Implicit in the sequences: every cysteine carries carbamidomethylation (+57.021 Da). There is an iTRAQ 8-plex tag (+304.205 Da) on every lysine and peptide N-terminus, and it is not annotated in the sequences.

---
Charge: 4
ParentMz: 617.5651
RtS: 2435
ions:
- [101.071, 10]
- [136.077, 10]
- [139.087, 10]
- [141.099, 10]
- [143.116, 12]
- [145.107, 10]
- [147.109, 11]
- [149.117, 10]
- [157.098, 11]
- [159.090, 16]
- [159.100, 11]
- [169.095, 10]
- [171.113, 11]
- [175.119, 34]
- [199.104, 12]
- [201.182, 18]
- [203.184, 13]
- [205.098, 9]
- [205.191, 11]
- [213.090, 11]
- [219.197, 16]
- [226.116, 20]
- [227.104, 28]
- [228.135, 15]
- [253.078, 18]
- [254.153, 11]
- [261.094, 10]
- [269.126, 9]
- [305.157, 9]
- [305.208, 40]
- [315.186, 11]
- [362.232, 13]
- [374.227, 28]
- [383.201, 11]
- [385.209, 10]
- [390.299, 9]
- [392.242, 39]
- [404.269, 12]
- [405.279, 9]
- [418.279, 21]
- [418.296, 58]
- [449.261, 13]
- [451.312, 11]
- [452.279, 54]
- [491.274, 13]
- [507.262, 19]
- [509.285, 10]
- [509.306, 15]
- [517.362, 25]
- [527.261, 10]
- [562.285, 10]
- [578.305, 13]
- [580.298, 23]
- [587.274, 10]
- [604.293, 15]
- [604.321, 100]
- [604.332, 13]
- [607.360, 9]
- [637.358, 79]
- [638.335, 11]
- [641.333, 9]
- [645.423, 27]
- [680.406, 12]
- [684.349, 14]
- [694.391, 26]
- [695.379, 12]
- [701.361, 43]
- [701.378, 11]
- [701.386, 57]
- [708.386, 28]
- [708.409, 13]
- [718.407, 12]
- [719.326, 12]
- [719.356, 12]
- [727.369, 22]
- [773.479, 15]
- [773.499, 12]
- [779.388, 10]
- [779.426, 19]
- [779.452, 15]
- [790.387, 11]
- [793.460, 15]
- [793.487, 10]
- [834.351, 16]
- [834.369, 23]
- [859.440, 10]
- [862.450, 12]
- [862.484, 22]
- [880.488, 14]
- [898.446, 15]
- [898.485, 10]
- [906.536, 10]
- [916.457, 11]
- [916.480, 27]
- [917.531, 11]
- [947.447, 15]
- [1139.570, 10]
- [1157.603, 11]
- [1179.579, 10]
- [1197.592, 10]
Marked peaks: {"y1": 175.119, "y4": 507.262, "y5": 604.321, "y6": 701.378, "y8": 859.440, "y9": 916.457, "y12": 1157.603, "b1": 452.279, "b2": 509.306, "b3": 637.358, "b4": 708.409, "b5": 779.426, "b6": 880.488, "b9": 1197.592, "y6-NH3": 684.349, "y9-H2O": 898.446, "b6-H2O": 862.484, "b9-H2O": 1179.579, "a4": 680.406, "internal-GIG": 228.135, "internal-PPAFN": 527.261, "imm Q": 101.071}
Peptide: FGQAATMEGIGAIGGTPPAFNR
Certainty: very high
PTMs: only the fixed ones; Chemical formula: C102[13C]7H171N30[15N]O32S; Theoretical neutral mass: 2466.2632 Da; Explained intensity: 29%; Backbone bonds with an ion: 14 of 21; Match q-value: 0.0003; Protein: RRM domain-containing protein (NONO, A0ABI7X1L1); Taxon: Felis catus

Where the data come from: Biological source: Felis catus. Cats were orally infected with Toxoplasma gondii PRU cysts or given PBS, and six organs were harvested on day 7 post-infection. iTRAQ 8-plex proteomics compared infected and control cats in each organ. The sample: time: 7 days post-infection. For digestion, trypsin was used. The instrument used was TripleTOF 5600.